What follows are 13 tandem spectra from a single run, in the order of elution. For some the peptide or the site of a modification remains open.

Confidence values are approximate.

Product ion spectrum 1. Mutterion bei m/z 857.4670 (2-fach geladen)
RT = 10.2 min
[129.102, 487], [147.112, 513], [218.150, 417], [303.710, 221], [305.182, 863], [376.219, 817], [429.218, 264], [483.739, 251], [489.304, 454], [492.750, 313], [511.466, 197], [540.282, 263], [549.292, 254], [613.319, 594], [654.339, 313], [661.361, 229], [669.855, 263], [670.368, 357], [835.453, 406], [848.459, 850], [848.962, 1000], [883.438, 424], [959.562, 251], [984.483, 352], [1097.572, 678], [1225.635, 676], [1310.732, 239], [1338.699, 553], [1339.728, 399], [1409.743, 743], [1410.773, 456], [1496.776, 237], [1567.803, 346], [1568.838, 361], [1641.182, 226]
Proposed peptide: TGRNPQTGATIQIASAK
Estimated confidence: high, 99%
What each peak is: {"848.962": "prec-NH3^2", "305.182": "y3", "848.459": "prec-H2O^2", "376.219": "y4", "1409.743": "b14", "1097.572": "b11", "1225.635": "b12", "613.319": "b12^2", "1338.699": "b13", "147.112": "y1", "129.102": "y1-H2O", "489.304": "y5", "883.438": "b9", "218.150": "y2", "984.483": "b10", "1567.803": "b16", "654.339": "b6", "492.750": "b10^2", "429.218": "b4", "540.282": "b11-H2O^2", "669.855": "b13^2", "549.292": "b11^2", "483.739": "b10-H2O^2", "959.562": "y10", "1496.776": "b15"}

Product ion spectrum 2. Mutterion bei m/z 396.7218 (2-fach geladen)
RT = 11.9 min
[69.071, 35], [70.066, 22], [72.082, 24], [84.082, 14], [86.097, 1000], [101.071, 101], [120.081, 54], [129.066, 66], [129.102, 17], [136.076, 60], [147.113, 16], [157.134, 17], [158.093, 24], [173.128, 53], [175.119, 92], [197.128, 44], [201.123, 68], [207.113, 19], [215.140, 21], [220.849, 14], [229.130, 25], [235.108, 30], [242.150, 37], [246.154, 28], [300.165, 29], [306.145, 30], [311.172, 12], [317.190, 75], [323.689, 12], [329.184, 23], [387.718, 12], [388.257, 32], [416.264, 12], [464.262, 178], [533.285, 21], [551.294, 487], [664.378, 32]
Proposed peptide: GAISFAAR
Estimated confidence: high, 99%
What each peak is: {"86.097": "L/I immonium", "551.294": "y5", "464.262": "y4", "101.071": "a2", "175.119": "y1", "317.190": "y3", "201.123": "IS internal", "129.066": "b2", "120.081": "F immonium", "173.128": "IS-CO internal", "242.150": "b3", "664.378": "y6", "306.145": "SFA internal", "235.108": "SF internal", "300.165": "y3-NH3", "246.154": "y2", "229.130": "y2-NH3", "158.093": "y1-NH3", "329.184": "b4", "533.285": "y5-H2O", "207.113": "SF-CO internal", "387.718": "prec-H2O^2", "311.172": "b4-H2O", "323.689": "y6-H2O^2"}

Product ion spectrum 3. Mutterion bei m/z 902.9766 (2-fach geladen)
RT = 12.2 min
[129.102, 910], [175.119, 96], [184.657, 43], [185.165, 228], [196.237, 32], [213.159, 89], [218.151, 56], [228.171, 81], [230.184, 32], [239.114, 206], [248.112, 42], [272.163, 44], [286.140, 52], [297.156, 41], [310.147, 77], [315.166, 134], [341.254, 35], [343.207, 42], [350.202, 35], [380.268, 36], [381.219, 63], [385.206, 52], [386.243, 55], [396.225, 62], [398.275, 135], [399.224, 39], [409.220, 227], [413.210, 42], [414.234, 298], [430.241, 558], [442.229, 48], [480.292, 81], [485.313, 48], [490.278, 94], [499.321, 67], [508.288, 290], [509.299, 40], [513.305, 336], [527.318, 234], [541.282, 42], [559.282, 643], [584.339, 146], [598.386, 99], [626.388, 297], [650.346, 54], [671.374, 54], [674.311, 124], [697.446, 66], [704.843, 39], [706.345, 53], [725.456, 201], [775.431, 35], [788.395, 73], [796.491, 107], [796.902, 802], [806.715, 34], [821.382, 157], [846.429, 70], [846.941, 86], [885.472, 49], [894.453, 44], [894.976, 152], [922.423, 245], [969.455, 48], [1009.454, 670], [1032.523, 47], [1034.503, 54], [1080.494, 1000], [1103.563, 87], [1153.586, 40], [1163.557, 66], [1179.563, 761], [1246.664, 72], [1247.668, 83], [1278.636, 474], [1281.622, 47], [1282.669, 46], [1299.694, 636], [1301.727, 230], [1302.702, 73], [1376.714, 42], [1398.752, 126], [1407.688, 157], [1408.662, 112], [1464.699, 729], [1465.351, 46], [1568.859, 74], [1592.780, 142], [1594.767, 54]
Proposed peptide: LVKGEVVASTFDEPASR
Estimated confidence: high, 99%
What each peak is: {"1080.494": "y10", "796.902": "y15^2", "1179.563": "y11", "1464.699": "y14", "1009.454": "y9", "559.282": "y5", "430.241": "y4", "1278.636": "y12", "414.234": "VKGE internal", "626.388": "b6", "922.423": "y8", "527.318": "b5", "185.165": "a2", "725.456": "b7", "1407.688": "y13", "821.382": "y7", "1592.780": "y15", "398.275": "b4", "315.166": "KGE internal", "674.311": "y6", "796.491": "b8", "175.119": "y1", "213.159": "b2", "1247.668": "b12 isotope", "228.171": "VK internal", "788.395": "y15-NH3^2", "1246.664": "b12", "846.429": "y16^2", "499.321": "a5", "286.140": "GEV internal", "385.206": "GEVV internal", "894.453": "prec-NH3^2", "413.210": "y4-NH3", "297.156": "KGE-H2O internal", "399.224": "EVVA internal", "380.268": "b4-H2O", "341.254": "b3"}

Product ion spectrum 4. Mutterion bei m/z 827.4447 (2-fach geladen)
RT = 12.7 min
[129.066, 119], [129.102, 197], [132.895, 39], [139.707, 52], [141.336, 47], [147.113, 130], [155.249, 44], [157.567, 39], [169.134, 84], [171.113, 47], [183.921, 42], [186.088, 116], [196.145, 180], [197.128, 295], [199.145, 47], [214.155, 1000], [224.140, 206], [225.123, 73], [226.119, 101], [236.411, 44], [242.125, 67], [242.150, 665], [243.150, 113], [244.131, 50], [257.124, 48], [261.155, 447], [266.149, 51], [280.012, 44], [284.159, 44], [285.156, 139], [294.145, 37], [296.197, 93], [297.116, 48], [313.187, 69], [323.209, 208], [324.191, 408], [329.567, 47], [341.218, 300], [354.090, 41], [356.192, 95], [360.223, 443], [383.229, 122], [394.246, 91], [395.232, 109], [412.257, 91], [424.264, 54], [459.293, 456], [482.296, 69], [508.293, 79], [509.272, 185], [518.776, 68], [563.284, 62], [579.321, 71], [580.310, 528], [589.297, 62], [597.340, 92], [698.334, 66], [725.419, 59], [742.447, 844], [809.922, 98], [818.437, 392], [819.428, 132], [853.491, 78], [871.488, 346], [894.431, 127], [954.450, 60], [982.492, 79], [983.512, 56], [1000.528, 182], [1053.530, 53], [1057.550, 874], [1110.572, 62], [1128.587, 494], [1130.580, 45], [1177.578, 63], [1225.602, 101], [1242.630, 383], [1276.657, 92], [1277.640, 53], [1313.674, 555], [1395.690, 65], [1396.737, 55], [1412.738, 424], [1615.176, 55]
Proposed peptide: QIVANAGEEPSVVVNK
Estimated confidence: high, 99%
What each peak is: {"214.155": "a2", "1057.550": "y10", "742.447": "y7", "242.150": "b2", "1313.674": "y13", "580.310": "b6-NH3", "1128.587": "y11", "459.293": "y4", "261.155": "y2", "360.223": "y3", "1412.738": "y14", "324.191": "b3-NH3", "818.437": "prec-H2O^2", "1242.630": "y12", "871.488": "y8", "341.218": "b3", "323.209": "b3-H2O", "224.140": "b2-H2O", "129.102": "y1-H2O", "509.272": "b5-NH3", "1000.528": "y9", "285.156": "VAN internal", "147.113": "y1", "894.431": "b9-H2O", "383.229": "PSVV internal", "129.066": "AG internal", "186.088": "AN internal", "395.232": "b4-NH3", "1225.602": "y12-NH3", "356.192": "VANA internal", "597.340": "b6", "1276.657": "b13-H2O", "394.246": "b4-H2O", "412.257": "b4", "508.293": "b5-H2O", "225.123": "b2-NH3", "579.321": "b6-H2O", "313.187": "VVN internal", "482.296": "PSVVV internal", "1177.578": "b12-H2O", "1110.572": "y11-H2O", "725.419": "y7-NH3", "983.512": "y9-NH3", "1277.640": "b13-NH3", "266.149": "PSV-H2O internal", "244.131": "y2-NH3", "257.124": "ANA internal", "199.145": "VV internal", "171.113": "VA internal", "284.159": "PSV internal"}

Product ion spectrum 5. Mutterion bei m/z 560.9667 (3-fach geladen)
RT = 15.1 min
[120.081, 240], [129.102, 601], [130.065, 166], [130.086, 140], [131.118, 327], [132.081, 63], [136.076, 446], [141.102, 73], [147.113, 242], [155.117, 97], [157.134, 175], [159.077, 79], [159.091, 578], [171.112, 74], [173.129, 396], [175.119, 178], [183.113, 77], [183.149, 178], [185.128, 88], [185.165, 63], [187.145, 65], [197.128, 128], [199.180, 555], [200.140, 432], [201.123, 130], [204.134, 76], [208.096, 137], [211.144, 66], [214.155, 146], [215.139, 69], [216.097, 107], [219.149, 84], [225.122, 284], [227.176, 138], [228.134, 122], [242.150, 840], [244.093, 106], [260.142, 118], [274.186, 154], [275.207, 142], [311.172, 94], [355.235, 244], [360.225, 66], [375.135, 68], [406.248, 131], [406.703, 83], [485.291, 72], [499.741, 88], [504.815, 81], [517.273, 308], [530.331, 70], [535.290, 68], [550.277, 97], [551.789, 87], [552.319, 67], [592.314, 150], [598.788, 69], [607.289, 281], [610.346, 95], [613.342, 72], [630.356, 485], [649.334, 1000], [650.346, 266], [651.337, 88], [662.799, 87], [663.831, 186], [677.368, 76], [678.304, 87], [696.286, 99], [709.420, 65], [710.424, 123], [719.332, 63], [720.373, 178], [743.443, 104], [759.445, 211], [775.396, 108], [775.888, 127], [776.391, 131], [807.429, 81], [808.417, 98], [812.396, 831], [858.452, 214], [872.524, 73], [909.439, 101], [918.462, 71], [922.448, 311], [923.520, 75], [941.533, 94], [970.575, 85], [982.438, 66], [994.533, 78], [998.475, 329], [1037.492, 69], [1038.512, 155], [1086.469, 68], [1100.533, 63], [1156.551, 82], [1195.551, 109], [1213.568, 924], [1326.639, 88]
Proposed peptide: IQLIGGTWYGGEMKK
Estimated confidence: high, 99%
What each peak is: {"649.334": "y6", "1213.568": "y11", "242.150": "b2", "812.396": "y7", "129.102": "y1-H2O", "159.091": "W immonium", "199.180": "LI-CO internal", "136.076": "Y immonium", "998.475": "y8", "225.122": "b2-NH3", "607.289": "y11^2", "355.235": "b3", "147.113": "y1", "663.831": "y12^2", "720.373": "y13^2", "592.314": "y5", "214.155": "a2", "275.207": "y2", "130.086": "y1-NH3", "227.176": "LI internal", "776.391": "y14-NH3^2 isotope", "406.248": "y3", "775.888": "y14-NH3^2", "228.134": "IGG internal", "260.142": "MK internal", "1195.551": "y11-H2O", "775.396": "y14-H2O^2", "216.097": "GGT internal", "244.093": "GGE internal", "1326.639": "y12", "499.741": "y8^2", "406.703": "y7^2", "1156.551": "y10", "159.077": "GT internal", "171.112": "IG internal", "375.135": "GGEM internal", "535.290": "y4"}

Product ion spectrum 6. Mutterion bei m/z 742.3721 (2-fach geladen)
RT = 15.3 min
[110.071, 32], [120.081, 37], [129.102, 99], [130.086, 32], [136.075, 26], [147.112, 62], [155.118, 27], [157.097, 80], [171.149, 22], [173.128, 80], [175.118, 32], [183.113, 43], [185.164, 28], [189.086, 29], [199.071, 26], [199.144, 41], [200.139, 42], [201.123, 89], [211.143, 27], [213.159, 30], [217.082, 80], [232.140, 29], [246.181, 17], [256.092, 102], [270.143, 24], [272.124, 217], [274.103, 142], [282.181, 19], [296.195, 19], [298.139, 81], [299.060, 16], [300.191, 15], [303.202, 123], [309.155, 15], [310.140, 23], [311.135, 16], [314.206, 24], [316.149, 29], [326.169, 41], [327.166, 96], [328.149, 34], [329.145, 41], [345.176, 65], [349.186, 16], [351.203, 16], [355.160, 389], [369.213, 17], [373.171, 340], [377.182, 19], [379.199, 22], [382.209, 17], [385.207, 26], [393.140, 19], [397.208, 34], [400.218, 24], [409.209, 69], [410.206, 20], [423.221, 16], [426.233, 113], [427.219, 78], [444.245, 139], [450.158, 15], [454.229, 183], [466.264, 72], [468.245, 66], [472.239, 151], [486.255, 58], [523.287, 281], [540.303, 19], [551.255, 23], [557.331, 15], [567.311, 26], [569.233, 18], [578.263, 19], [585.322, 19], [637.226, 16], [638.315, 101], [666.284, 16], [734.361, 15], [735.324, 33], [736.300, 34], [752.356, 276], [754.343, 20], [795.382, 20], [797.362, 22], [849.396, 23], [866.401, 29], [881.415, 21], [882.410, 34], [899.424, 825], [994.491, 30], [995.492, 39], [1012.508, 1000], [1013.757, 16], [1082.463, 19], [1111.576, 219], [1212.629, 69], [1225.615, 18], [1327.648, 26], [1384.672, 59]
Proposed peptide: VGDTVIFNDGYGVK
Estimated confidence: high, 99%
What each peak is: {"1012.508": "y9", "899.424": "y8", "355.160": "b4-H2O", "373.171": "b4", "523.287": "y5", "752.356": "y7", "1111.576": "y10", "272.124": "b3", "454.229": "b5-H2O", "472.239": "b5", "274.103": "GDT internal", "444.245": "a5", "303.202": "y3", "256.092": "GDT-H2O internal", "638.315": "y6", "129.102": "a2", "201.123": "TV internal", "298.139": "DTV-H2O internal", "173.128": "TV-CO internal", "157.097": "b2", "217.082": "DT internal", "466.264": "y4", "1212.629": "y11", "345.176": "a4", "147.112": "y1", "1384.672": "y13", "183.113": "TV-H2O internal", "120.081": "F immonium", "735.324": "y7-NH3", "130.086": "y1-NH3", "213.159": "VI internal", "994.491": "y9-H2O", "189.086": "DT-CO internal", "316.149": "DTV internal", "185.164": "VI-CO internal", "136.075": "Y immonium", "199.071": "DT-H2O internal", "567.311": "b6-H2O", "1327.648": "y12", "314.206": "TVI internal", "881.415": "y8-H2O", "296.195": "TVI-H2O internal", "377.182": "GYGV internal", "393.140": "DGYG internal", "585.322": "b6", "246.181": "y2", "557.331": "a6", "450.158": "NDGY internal"}

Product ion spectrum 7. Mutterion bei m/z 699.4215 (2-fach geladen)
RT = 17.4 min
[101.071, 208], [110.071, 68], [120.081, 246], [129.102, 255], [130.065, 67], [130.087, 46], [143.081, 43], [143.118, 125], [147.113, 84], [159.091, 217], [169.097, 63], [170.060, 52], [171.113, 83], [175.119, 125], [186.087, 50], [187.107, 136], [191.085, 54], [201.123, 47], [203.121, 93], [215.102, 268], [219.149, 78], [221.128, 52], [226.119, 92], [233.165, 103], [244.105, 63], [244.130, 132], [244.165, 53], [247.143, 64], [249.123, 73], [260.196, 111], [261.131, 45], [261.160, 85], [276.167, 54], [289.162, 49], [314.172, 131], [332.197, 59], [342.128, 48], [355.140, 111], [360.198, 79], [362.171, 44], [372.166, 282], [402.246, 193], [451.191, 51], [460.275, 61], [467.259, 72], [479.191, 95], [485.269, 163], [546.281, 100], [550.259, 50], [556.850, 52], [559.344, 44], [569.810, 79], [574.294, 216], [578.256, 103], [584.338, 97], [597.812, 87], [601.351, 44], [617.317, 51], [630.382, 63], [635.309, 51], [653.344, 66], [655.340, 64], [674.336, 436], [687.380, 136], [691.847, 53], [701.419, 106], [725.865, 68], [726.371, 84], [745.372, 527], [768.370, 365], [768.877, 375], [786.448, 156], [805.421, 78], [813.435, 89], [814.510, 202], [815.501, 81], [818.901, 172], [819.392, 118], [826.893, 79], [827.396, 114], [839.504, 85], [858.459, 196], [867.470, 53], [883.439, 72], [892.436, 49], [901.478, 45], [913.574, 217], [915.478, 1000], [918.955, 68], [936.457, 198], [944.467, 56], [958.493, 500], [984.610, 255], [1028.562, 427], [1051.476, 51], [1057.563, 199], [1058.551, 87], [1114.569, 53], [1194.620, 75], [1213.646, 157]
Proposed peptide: GIDKAVIAAVAELK
Estimated confidence: fairly high, 90%
What each peak is: {"129.102": "y1-H2O", "984.610": "y10", "913.574": "y9", "814.510": "y8", "485.269": "b5", "143.118": "a2", "260.196": "y2", "701.419": "y7", "584.338": "b6", "839.504": "b9", "147.113": "y1", "171.113": "b2", "467.259": "b5-H2O", "630.382": "y6", "460.275": "y4", "556.850": "y11^2", "130.087": "y1-NH3", "559.344": "y5"}
Another precursor seems to contribute: VDVFTPEDHVGDVIGDLNR, charge 3, m/z 699.68; its peaks: y1 175.119, b2 215.102, y2 289.162, b3 314.172, y3 402.246, y5 574.294, y6 687.380, y7 786.448, y8 901.478, y9 958.493, y10 1057.563, y11 1194.620

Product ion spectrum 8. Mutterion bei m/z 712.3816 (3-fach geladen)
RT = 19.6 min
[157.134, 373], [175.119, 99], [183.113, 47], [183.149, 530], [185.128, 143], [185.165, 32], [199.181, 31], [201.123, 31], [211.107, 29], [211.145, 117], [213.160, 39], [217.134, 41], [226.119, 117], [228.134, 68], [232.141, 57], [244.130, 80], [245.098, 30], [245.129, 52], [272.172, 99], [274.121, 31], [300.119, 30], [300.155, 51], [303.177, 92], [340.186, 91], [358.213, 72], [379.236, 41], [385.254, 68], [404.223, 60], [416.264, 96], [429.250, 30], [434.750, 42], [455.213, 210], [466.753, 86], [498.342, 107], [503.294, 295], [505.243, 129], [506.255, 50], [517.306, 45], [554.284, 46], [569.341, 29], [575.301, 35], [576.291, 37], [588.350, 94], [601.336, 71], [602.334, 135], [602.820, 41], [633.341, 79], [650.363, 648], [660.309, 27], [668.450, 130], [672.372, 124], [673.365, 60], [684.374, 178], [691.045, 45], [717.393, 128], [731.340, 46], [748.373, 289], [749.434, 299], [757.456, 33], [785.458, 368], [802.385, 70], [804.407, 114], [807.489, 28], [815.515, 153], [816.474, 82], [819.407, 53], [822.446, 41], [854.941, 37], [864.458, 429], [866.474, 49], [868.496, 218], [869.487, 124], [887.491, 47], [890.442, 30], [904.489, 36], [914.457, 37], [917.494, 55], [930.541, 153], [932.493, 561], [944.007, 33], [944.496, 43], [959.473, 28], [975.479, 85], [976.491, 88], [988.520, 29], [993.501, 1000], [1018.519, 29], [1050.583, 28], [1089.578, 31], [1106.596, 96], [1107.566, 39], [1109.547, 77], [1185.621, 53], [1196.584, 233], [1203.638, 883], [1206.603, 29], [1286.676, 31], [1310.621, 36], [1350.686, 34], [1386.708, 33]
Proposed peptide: AIDKPFIM(ox)PIEDVFSIAGR
Estimated confidence: high, 99%
What each peak is: {"993.501": "y9", "1203.638": "y11", "650.363": "y6", "932.493": "b8", "183.149": "PI-CO internal", "864.458": "y8", "157.134": "a2", "785.458": "b7", "749.434": "y7", "503.294": "y5", "868.496": "b8-CH4SO", "455.213": "PIED internal", "185.128": "b2", "672.372": "b6", "211.145": "PI internal", "175.119": "y1", "1106.596": "y10", "416.264": "y4", "303.177": "y3", "340.186": "PIE internal", "976.491": "y9-H2O isotope", "466.753": "b8^2", "975.479": "y9-H2O", "244.130": "DK internal", "633.341": "y6-NH3", "358.213": "PFI internal", "232.141": "y2", "1185.621": "y11-H2O", "245.129": "PF internal", "300.155": "b3", "183.113": "SI-H2O internal", "554.284": "PIEDV internal", "691.045": "prec-CH4SO^3", "217.134": "PF-CO internal", "1350.686": "y12", "1386.708": "b12", "1286.676": "y12-CH4SO", "201.123": "SI internal", "245.098": "M(ox)P internal"}

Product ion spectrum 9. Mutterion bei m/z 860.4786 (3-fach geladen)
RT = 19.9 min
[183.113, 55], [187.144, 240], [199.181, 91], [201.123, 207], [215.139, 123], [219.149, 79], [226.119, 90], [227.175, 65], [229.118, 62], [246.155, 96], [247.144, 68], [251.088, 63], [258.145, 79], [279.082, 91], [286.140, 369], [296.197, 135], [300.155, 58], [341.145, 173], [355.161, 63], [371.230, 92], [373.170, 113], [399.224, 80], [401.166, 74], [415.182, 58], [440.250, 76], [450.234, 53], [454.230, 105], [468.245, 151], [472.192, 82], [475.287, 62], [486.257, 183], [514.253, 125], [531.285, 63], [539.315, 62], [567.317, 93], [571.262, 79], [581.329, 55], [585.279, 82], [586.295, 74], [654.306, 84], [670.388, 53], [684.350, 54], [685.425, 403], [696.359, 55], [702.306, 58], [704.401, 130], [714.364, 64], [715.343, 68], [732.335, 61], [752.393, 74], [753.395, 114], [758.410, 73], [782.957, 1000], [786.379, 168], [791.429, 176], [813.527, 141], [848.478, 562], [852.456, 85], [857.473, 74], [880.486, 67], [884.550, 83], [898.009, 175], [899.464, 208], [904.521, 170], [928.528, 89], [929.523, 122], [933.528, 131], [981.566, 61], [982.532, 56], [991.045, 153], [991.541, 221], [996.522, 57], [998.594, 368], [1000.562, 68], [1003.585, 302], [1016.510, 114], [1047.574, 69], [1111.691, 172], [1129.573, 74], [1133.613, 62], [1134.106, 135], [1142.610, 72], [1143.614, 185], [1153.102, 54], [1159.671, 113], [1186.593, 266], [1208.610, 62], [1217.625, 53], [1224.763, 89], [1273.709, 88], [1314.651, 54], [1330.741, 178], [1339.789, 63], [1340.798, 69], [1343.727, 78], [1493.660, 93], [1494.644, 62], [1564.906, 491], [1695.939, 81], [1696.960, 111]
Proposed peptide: LSLGDLDAVMPQDLINAKPISAAVK
Estimated confidence: high, 99%
What each peak is: {"782.957": "y15^2", "848.478": "y16^2", "1564.906": "y15", "685.425": "y7", "286.140": "LGD internal", "998.594": "y10", "991.541": "y19^2 isotope", "201.123": "b2", "486.257": "b5", "898.009": "y17^2", "341.145": "PQD internal", "1111.691": "y11", "991.045": "y19^2", "468.245": "b5-H2O", "813.527": "y8", "1134.106": "y22^2 isotope", "296.197": "b3-H2O", "933.528": "y18^2", "373.170": "SLGD internal", "454.230": "PQDL internal", "567.317": "PQDLI internal", "371.230": "b4", "199.181": "LI-CO internal", "226.119": "PQ internal", "1224.763": "y12", "884.550": "y9", "1695.939": "y16", "399.224": "LGDL internal", "258.145": "SLG internal", "440.250": "PISAA internal", "401.166": "GDLD internal", "1340.798": "y13 isotope", "1047.574": "y20^2", "227.175": "LI internal", "714.364": "b7", "1339.789": "y13", "1133.613": "y22^2", "539.315": "PISAAV internal", "475.287": "y5", "229.118": "DL internal", "981.566": "y10-NH3", "415.182": "DLDA internal", "300.155": "LDA internal", "996.522": "b19^2", "982.532": "y19-NH3^2", "183.113": "b2-H2O", "581.329": "b6-H2O", "696.359": "b7-H2O", "670.388": "y13^2"}

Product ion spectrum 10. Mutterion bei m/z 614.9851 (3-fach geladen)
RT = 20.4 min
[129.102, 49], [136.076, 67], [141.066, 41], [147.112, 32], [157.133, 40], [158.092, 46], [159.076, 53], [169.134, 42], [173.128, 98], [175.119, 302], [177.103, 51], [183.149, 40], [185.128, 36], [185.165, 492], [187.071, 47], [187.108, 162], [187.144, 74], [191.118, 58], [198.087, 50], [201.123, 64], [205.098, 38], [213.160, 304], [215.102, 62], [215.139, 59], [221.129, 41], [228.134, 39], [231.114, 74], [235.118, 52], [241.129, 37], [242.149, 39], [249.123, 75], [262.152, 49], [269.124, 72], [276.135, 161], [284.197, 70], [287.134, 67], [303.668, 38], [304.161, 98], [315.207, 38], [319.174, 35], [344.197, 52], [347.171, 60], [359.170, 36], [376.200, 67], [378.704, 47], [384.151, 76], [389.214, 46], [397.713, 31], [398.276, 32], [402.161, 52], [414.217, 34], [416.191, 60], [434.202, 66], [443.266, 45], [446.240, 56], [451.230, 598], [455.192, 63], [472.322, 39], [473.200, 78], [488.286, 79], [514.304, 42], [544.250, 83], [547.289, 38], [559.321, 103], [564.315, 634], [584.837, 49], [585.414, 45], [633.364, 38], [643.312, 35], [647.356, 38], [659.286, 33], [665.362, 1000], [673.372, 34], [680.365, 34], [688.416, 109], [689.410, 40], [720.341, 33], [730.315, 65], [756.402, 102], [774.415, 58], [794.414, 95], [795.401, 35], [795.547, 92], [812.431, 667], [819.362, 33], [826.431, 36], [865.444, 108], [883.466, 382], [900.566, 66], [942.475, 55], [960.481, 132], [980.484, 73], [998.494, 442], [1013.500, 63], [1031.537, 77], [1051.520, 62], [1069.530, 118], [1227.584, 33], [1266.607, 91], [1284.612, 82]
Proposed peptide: VLAGFAGGTADAFTLFER
Estimated confidence: low, 50%
Could also be: VIAGFAGGTADAFTLFER (low, 50%)
The sequence fits with Ile and with Leu.
What each peak is (top candidate): {"665.362": "y5", "812.431": "y6", "564.315": "y4", "451.230": "y3", "185.165": "a2", "998.494": "y8", "883.466": "y7", "213.160": "b2", "175.119": "y1", "276.135": "AGF internal", "960.481": "b11", "1069.530": "y9", "559.321": "b6", "756.402": "b9-H2O", "304.161": "y2", "794.414": "y6-H2O", "1266.607": "y12-H2O", "1284.612": "y12", "488.286": "b5", "249.123": "FT internal", "187.144": "TL-CO internal", "231.114": "FT-H2O internal", "980.484": "y8-H2O", "284.197": "b3", "287.134": "y2-NH3", "434.202": "y3-NH3", "1013.500": "b12-H2O", "1051.520": "y9-H2O", "347.171": "AGFA internal", "215.139": "TL internal", "774.415": "b9", "942.475": "b11-H2O", "159.076": "GT internal", "177.103": "GF-CO internal", "187.071": "AD internal", "158.092": "y1-NH3", "141.066": "GT-H2O internal", "221.129": "FT-CO internal", "157.133": "LA-CO internal", "242.149": "LAG internal", "205.098": "GF internal", "647.356": "y5-H2O", "547.289": "y4-NH3", "185.128": "LA internal", "795.401": "y6-NH3", "673.372": "b8", "397.713": "y6-H2O^2"}

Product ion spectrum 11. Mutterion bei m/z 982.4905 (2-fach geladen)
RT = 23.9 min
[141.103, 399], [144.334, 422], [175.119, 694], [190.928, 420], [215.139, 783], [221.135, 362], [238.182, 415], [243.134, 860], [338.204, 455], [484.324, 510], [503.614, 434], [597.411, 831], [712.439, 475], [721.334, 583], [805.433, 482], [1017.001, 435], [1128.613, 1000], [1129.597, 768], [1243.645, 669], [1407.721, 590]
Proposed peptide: ELLSDYDFPGDDLPVIR
Estimated confidence: fairly high, 90%
What each peak is: {"1128.613": "y10", "243.134": "b2", "597.411": "y5", "215.139": "a2", "175.119": "y1", "1243.645": "y11", "721.334": "b6", "484.324": "y4", "712.439": "y6", "338.204": "b3-H2O"}

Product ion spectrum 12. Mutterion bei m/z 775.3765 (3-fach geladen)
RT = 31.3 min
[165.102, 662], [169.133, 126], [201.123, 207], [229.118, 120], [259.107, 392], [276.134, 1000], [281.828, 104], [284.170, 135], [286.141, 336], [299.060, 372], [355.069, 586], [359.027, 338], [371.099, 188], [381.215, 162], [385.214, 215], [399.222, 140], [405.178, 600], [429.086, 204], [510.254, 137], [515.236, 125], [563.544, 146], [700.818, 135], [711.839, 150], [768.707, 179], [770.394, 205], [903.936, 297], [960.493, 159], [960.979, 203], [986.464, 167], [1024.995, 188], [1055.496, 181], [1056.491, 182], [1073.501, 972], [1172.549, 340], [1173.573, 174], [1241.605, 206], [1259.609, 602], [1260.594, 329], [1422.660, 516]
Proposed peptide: FQEIGVEVYSVSTDTHFTHK
Estimated confidence: high, 99%
What each peak is: {"276.134": "b2", "1073.501": "y9", "1259.609": "y11", "405.178": "b3", "1422.660": "y12", "259.107": "b2-NH3", "1172.549": "y10", "286.141": "GVE internal", "903.936": "y16^2", "385.214": "y3", "201.123": "VE-CO internal", "1241.605": "y11-H2O", "770.394": "y6", "1024.995": "y18^2", "1056.491": "y9-NH3", "1055.496": "y9-H2O", "986.464": "y8", "960.493": "y17^2", "711.839": "y12^2", "399.222": "EIGV internal", "284.170": "y2", "229.118": "VE internal"}

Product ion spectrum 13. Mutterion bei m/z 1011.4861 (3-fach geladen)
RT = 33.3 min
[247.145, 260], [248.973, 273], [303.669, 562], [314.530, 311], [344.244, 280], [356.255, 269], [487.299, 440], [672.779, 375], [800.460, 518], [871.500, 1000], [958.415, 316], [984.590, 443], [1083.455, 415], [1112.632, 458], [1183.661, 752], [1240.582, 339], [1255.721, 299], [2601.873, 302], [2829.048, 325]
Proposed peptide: ATEAMQHAGADFNYAEAAAQLAEAIAQLR
Estimated confidence: fairly high, 90%
What each peak is: {"871.500": "y8", "1183.661": "y11", "800.460": "y7", "1112.632": "y10", "984.590": "y9", "487.299": "y4", "1083.455": "b11", "672.779": "b13^2"}

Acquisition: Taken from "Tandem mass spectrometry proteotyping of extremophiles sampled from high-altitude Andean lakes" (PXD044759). Environmental isolates cultivated from high-altitude Andean lakes were identified by tandem mass spectrometry proteotyping and compared with 16S rRNA gene sequencing. This dataset holds the shotgun proteome of isolate SS13, a potential new genus related to Chromatiaceae/Alteromonadaceae, searched against a Rheinheimera pan-proteome and its own genome-derived database. Cells grown in liquid culture; proteins loaded on SP3 beads, reduced, alkylated and trypsin-digested; peptides analysed by shotgun LC-MS/MS on a Q Exactive HF. Experimental condition: organism: unclassified Chromatiaceae bacterium; strain: isolate SS13; material: cells. Proteins were proteolysed with trypsin. Recorded on Q Exactive HF.